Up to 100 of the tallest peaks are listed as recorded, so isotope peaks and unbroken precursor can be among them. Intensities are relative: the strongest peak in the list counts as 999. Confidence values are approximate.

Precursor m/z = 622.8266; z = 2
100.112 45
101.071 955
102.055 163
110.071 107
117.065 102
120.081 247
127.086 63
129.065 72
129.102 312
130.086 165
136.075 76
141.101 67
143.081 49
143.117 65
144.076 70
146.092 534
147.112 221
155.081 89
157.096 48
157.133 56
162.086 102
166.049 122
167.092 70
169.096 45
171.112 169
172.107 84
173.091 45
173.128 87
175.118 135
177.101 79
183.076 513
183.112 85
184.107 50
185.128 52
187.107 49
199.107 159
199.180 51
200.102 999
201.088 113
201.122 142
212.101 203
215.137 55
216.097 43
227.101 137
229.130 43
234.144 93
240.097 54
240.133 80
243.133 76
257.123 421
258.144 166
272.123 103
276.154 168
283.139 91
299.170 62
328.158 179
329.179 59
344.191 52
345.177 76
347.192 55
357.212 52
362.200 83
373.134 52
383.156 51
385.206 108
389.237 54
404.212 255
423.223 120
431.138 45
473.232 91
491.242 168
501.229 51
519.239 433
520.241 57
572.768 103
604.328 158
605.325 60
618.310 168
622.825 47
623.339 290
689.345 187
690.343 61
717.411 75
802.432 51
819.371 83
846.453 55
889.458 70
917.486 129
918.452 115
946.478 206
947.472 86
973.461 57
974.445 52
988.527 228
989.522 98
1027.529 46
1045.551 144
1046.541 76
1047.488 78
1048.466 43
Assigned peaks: y1 147.112, y2 234.144, y3 362.200, y4 491.242, y5 604.328, y6 717.411, y7 846.453, y8 917.486, y9 988.527, b1 129.065, b2 257.123, b3 328.158, y1-H2O 129.102, y1-NH3 130.086, y3-H2O 344.191, y3-NH3 345.177, y4-H2O 473.232, b2-NH3 240.097, a1 101.071, a2 229.130, precursor++ 622.825, internal-AAE 272.123, internal-AAEI 385.206, immonium E 102.055, y9 iso1 989.522
Likeliest peptide: (+57.02)-AQAAEIIEQSK 80%; else other 20%
Observed mass: 1243.639 Da

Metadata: Digest: trypsin. The mass spectrometer used was Q Exactive HF, with HCD as the fragmentation method.